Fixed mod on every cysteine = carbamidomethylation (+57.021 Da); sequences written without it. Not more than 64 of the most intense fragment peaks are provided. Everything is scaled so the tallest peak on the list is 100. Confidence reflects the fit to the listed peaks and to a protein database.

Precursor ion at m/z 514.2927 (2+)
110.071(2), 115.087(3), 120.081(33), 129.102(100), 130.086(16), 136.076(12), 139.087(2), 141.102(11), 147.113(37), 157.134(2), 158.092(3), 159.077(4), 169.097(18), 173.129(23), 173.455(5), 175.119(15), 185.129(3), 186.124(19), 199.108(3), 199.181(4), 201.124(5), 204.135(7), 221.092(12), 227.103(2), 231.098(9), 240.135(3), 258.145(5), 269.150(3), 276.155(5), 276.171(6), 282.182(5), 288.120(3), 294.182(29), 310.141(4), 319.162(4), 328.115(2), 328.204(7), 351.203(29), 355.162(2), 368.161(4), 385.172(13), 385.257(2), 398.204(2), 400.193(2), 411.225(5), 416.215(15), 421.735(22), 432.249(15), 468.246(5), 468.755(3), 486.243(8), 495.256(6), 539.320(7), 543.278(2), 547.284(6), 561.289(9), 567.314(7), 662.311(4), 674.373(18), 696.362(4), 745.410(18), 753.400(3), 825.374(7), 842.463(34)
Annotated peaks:
- 147.113: y1
- 276.155: y2
- 432.249: y4
- 561.289: y5
- 674.373: y6
- 745.410: y7
- 842.463: y8
- 421.735: y8²⁺
- 186.124: b2
- 129.102: y1-H2O
- 130.086: y1-NH3
- 258.145: y2-H2O
- 543.278: y5-H2O
- 169.097: b2-NH3
- 282.182: int(PAL)
- 411.225: int(PALE)
- 468.246: int(PALEG)
- 567.314: int(PALEGV)
Hits:
- GKPALEGVEK | 0.99
PTMs: none; Backbone bonds with an ion: 7 of 9; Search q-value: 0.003; Termini: one end was not made by the enzyme

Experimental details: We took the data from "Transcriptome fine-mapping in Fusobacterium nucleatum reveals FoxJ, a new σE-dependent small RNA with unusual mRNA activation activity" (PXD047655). Sample origin: Fusobacterium nucleatum subsp. nucleatum ATCC 23726. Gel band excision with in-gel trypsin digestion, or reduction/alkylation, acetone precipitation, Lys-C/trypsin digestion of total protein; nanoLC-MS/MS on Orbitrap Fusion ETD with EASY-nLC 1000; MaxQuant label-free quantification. Sample conditions: strain: ATCC 23726; material: cells; genome: NZ_CP028109.1. Cleavage enzyme: trypsin. Fragmentation by HCD; spectra measured on Orbitrap Fusion.